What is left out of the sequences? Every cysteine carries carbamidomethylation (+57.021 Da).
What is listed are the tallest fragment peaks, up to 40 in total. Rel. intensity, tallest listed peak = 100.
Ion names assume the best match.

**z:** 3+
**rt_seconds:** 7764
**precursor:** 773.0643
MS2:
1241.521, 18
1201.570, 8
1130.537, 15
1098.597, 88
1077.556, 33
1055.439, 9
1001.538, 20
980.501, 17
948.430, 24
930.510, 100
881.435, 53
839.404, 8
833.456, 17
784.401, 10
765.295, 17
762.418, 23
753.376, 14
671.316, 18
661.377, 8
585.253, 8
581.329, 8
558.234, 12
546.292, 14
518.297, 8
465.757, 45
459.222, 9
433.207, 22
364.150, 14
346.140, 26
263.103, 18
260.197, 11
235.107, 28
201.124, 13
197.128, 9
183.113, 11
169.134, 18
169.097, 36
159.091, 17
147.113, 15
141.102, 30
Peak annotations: 930.51 (y8), 1098.60 (y10), 465.76 (y8^2), 169.10 (int(AP)), 141.10 (int(AP-CO)), 235.11 (int(FD-CO)), 948.43 (b9), 762.42 (y6), 433.21 (b4), 1001.54 (y9), 671.32 (int(PATCQI)), 263.10 (int(FD)), 833.46 (y7), 147.11 (y1), 1130.54 (b11-H2O), 546.29 (b5), 201.12 (int(IS)), 558.23 (int(PATCQ)), 183.11 (int(IS-H2O)), 260.20 (y2), 1201.57 (b12-H2O), 518.30 (a5)
Peptide call: LGFDISEGEVTAPAPATCQILK
Certainty: very high
Modifications: only the fixed ones
Monoisotopic mass: 2316.1671 Da
Bond coverage: 10 of 21

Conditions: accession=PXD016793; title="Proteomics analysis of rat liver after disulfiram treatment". The sample comes from Rattus norvegicus. The sample: strain: Sprague-Dawley; material: liver; treatment: none (standard diet alone); dose: 0 mg/kg body weight; medium: standard diet; time: 12 weeks. Digest: trypsin. The measurements used Q Exactive as the mass spectrometer and HCD for fragmentation.